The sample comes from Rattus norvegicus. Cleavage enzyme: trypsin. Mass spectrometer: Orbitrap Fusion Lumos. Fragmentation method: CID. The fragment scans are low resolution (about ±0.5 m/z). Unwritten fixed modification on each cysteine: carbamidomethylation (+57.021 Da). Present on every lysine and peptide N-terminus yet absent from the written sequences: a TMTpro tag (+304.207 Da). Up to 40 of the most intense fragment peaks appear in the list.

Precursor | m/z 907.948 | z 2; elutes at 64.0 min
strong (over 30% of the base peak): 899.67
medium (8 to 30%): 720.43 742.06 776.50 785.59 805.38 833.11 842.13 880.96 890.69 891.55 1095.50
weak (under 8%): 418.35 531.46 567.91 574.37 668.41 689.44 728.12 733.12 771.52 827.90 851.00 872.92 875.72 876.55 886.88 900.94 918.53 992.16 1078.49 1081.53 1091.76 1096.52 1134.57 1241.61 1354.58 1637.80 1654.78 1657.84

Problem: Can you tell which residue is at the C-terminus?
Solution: Asparagine, i.e. N.

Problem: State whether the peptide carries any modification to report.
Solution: The answer is no.

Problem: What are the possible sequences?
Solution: GVSGDREENSFSLN (prob. 99%)

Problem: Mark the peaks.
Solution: b8++ = 567.91; b5 = 720.43; b11++ = 742.06; b12-H2O++ = 776.50; b12++ = 785.59; b13-H2O++ = 833.11; b13++ = 842.13; y9-NH3 = 1078.49; y9 = 1095.50; y9 isotope = 1096.52; b8 = 1134.57; y12 = 1354.58; a13 = 1654.78

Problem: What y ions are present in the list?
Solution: y9 and y12.

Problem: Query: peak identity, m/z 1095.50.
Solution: You are looking at y9 at m/z 1095.50, which corresponds to the last 9 residues (REENSFSLN), charge 1+.

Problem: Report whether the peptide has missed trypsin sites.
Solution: 1 left uncut: after R6.